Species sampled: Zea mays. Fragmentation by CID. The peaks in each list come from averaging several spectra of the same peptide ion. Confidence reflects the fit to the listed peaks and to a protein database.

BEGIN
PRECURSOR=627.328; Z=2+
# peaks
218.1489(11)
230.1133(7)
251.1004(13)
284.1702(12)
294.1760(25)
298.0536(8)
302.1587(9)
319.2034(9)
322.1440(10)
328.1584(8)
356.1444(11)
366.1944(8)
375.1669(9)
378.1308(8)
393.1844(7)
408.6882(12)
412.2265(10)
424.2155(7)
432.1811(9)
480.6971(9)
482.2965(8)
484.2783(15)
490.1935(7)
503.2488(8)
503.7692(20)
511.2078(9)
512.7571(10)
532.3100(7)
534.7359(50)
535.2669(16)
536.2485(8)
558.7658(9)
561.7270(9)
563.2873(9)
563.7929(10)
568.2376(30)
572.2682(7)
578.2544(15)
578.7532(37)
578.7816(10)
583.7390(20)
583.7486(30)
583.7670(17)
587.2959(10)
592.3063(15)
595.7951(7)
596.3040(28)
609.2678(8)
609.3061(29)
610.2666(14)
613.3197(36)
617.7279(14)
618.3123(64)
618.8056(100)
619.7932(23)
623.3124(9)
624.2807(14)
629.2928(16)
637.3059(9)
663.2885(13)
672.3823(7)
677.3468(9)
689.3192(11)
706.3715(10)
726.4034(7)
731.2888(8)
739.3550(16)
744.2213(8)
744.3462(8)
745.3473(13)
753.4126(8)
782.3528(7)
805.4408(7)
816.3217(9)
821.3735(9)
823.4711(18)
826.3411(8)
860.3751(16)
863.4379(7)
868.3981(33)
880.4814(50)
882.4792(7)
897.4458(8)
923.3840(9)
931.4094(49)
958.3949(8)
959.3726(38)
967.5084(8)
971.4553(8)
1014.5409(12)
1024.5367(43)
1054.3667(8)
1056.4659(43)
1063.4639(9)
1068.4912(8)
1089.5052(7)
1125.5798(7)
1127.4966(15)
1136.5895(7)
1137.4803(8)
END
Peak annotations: y2 (284.1702); y4 (484.2783); y5 (613.3197); y6 (726.4034); y7 (823.4711); y7^2 (412.2265); y8 (880.4814); y9 (967.5084); y10 (1024.5367); y10^2 (512.7571); y11 (1125.5798); y11^2 (563.2873); b2 (230.1133); y5-NH3 (596.3040); y7-H2O (805.4408); y8-NH3 (863.4379); y10-H2O^2 (503.7692); b4-H2O (356.1444); b6-NH3 (511.2078); b7-H2O (623.3124); b7-NH3 (624.2807); b11-H2O (1089.5052); prec-H2O^2 (618.3123); prec-NH3^2 (618.8056); int(PIESLH) (677.3468); y11^2+i (563.7929)
Likeliest peptide: QTGSGPIESLHK [99%]
Modifications: none
Chemical formula: C53H88N16O19
Calculated mass: 1252.6412 Da
Intensity explained: 34%